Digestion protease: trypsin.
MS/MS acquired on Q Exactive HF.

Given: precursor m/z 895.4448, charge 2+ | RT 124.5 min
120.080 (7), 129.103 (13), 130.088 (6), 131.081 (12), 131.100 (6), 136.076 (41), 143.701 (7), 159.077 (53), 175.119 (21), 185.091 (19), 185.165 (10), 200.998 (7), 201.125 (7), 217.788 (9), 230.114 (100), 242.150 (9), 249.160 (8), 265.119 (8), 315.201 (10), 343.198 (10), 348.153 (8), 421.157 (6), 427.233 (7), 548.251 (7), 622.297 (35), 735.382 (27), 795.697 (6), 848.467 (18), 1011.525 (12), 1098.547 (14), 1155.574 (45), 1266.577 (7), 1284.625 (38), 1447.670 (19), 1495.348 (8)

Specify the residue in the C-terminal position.
R = arginine.

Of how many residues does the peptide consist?
Residue count: 17.

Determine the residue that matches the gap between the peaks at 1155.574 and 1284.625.
The step is 129.051; glutamate (E) has residue mass 129.043 and matches it.

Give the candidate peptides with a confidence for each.
TGALYEGSYLLGTSMAR
Reliability: near certain, 99%

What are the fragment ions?
mz,ion
230.114,b(3)
159.077,b(2)
1155.574,y(11)
136.076,immonium Y
1284.625,y(12)
622.297,y(6)
735.382,y(7)
175.119,y(1)
848.467,y(8)
131.081,a(2)
1011.525,y(9)
315.201,a(4)
343.198,b(4)
242.150,int GAL
548.251,y(5)-NH3

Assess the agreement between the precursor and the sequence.
Calculated m/z 895.4431 implies an error of +1.9 ppm.

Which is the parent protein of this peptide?
Argininosuccinate synthase (argG, B4F1G8, Proteus mirabilis), residues 83 to 99.

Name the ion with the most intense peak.
mz=230.114; ion=b(3); description=the first 3 residues (TGA), charge 1+